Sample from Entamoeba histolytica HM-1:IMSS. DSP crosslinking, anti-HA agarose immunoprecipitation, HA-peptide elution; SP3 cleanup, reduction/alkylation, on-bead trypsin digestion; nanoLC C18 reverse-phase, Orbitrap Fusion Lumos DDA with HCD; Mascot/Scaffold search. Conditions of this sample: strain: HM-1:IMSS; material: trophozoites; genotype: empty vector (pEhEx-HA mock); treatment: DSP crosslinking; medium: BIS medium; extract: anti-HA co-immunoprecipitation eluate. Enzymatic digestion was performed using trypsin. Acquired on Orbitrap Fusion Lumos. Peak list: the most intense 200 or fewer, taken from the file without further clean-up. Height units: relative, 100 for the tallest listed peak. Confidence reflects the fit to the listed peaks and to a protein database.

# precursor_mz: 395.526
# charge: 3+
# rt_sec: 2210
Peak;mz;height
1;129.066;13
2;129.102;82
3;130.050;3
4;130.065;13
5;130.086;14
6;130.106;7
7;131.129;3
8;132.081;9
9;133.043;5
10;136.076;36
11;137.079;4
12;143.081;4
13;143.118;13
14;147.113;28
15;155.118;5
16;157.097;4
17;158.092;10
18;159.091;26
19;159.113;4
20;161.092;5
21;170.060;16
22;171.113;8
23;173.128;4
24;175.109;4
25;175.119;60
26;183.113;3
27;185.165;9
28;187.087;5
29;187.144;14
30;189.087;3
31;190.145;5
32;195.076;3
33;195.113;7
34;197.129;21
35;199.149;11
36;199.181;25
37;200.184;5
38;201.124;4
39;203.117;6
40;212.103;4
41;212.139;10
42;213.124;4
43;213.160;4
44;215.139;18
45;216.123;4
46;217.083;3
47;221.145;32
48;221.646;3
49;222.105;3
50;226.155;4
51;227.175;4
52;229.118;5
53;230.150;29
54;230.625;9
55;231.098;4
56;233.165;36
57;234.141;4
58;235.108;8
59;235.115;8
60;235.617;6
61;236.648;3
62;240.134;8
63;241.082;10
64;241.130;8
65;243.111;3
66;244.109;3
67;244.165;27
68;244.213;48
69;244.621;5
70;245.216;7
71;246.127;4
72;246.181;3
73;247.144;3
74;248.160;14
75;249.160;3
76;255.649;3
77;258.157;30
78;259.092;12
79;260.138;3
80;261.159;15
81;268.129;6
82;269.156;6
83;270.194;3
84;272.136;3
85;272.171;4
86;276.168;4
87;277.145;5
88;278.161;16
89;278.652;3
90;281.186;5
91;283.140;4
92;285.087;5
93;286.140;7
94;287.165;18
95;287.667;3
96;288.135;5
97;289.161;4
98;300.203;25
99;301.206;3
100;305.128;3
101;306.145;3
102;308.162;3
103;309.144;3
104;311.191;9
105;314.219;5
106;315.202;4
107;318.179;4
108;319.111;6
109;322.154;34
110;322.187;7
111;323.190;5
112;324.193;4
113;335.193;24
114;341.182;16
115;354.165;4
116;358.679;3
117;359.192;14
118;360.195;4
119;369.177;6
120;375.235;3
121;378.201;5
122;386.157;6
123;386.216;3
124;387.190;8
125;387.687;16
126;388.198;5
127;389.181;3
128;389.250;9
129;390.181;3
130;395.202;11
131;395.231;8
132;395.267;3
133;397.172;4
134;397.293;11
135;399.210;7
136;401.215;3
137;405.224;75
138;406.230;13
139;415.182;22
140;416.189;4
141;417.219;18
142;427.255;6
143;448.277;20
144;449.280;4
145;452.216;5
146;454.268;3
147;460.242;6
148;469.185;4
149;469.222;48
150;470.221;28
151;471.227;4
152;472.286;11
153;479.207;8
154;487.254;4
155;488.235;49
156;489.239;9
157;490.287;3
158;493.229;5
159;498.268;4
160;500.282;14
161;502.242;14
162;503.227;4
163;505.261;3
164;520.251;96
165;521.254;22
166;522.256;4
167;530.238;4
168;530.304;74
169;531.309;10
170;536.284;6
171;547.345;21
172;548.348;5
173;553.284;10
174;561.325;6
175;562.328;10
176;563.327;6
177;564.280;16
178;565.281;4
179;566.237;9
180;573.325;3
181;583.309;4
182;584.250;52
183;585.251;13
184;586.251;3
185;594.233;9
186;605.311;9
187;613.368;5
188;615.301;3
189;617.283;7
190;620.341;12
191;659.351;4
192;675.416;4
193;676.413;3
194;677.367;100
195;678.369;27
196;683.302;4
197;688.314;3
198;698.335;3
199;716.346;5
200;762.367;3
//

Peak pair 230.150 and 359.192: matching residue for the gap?
The spacing comes out at 129.042. That corresponds to glutamate (E), residue mass 129.043.

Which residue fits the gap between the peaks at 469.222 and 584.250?
The difference is 115.028, which corresponds to aspartate (D), residue mass 115.027.

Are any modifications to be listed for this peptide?
Yes, namely oxidation on M8.

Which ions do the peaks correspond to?
y1 175.119 | y2 322.154 | y3 469.222 | y3^2 235.115 | y4 584.250 | b2 230.150 | b3 359.192 | b4 488.235 | b4^2 244.621 | b6 716.346 | b6^2 358.679 | y1-17 158.092 | y2-64 258.157 | y2-17 305.128 | y3-64 405.224 | y3-64^2 203.117 | y4-64 520.251 | y4-18 566.237 | b2-18 212.139 | b2-17 213.124 | b3-18 341.182 | b5-18 583.309 | b6-18 698.335 | a4 460.242 | b3 iso1 360.195 | y3-64 iso1 406.230 | y3 iso1 470.221 | y3 iso2 471.227 | b4 iso1 489.239 | y4-64 iso1 521.254 | y4-64 iso2 522.256 | y4 iso1 585.251 | y4 iso2 586.251

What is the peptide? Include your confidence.
TKEEIDFM[Oxidation]R
ID confidence: almost certain, 99%
Close rivals: -

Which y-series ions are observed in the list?
y1, y2, y3 and y4.

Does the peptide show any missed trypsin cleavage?
It contains 1, located after K2.

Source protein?
Xaa-Pro dipeptidase (EHI_010070, C4M0S1), residues 177 to 185.